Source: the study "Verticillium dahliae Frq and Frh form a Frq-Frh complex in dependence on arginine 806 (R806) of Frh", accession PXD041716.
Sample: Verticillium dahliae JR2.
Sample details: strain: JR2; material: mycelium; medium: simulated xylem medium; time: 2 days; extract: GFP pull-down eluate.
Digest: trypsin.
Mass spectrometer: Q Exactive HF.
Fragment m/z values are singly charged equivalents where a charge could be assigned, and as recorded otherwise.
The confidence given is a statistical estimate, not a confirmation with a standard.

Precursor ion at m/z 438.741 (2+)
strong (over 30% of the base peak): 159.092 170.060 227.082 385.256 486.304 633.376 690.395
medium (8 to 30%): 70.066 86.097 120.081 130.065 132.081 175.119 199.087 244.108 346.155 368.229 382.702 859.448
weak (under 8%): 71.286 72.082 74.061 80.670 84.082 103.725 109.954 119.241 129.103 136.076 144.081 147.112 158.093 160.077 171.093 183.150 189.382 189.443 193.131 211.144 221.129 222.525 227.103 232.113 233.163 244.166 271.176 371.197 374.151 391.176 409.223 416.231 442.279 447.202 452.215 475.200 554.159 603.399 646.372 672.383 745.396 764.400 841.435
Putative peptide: WGFTPLR
Certainty: 0.99
Also possible: -
Share of listed intensity explained: 57%
Bonds covered: 5 of 6
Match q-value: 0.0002
Cleavage: one end was not made by the enzyme
Order taken from the database: P5-L6
Annotation: imm. P = 70.07, imm. T = 74.06, imm. L/I = 86.10, imm. F = 120.08, y1-17 = 158.09, imm. W = 159.09, y1 = 175.12, internal PL-28 = 183.15, internal PL = 211.14, b2 = 244.11, y2-17 = 271.18, y3-17 = 368.23, y3 = 385.26, b3 = 391.18, y4 = 486.30, y5 = 633.38, y6-18 = 672.38, y6 = 690.40